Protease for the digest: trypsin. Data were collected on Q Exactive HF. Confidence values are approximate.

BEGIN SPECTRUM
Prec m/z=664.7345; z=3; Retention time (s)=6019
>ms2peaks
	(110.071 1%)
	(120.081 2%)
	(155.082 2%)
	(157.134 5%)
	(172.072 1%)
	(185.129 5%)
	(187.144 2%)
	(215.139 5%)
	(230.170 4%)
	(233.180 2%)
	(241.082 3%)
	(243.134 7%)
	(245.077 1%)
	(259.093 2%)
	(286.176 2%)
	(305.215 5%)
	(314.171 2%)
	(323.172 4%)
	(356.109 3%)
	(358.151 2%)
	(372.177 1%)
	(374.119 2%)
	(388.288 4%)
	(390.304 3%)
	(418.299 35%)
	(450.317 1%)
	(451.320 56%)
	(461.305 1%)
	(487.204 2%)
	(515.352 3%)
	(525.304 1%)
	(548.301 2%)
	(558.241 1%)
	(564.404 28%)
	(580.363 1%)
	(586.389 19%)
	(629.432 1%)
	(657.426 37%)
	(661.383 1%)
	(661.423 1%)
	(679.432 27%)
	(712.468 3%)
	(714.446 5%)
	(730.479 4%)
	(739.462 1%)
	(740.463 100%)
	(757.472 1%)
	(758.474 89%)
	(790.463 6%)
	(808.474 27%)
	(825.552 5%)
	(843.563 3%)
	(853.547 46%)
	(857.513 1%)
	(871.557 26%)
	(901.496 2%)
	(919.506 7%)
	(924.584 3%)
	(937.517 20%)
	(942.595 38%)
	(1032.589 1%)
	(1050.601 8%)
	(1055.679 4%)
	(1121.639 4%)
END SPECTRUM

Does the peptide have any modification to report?
Yes, as follows: a TMTpro tag on the N-terminus and a TMTpro tag on K13.

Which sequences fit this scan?
[TMTpro]-LPAATLALEEDLK[TMTpro] [near certain]

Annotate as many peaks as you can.
157.134 -> int. LA-CO, 185.129 -> int. LA, 187.144 -> int. TL-CO, 215.139 -> int. TL, 241.082 -> int. EE-H2O, 243.134 -> int. LE, 245.077 -> int. ED, 259.093 -> int. EE, 286.176 -> int. ATL, 305.215 -> whole tag, 314.171 -> int. ALE, 356.109 -> int. EED-H2O, 372.177 -> int. LEE, 374.119 -> int. EED, 390.304 -> a(1), 418.299 -> b(1), 451.320 -> y(1), 487.204 -> int. LEED, 515.352 -> b(2), 525.304 -> int. PAATLA, 564.404 -> y(2), 586.389 -> b(3), 629.432 -> a(4), 657.426 -> b(4), 661.423 -> y(3)-H2O, 679.432 -> y(3), 730.479 -> a(5), 740.463 -> b(5)-H2O, 758.474 -> b(5), 790.463 -> y(4)-H2O, 808.474 -> y(4), 843.563 -> a(6), 853.547 -> b(6)-H2O, 871.557 -> b(6), 919.506 -> y(5)-H2O, 924.584 -> b(7)-H2O, 937.517 -> y(5), 942.595 -> b(7), 1032.589 -> y(6)-H2O, 1050.601 -> y(6), 1055.679 -> b(8), 1121.639 -> y(7)

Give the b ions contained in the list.
b1, b2, b3, b4, b5, b6, b7 and b8.

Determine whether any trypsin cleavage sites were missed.
None were missed.

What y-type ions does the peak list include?
y1, y2, y3, y4, y5, y6 and y7.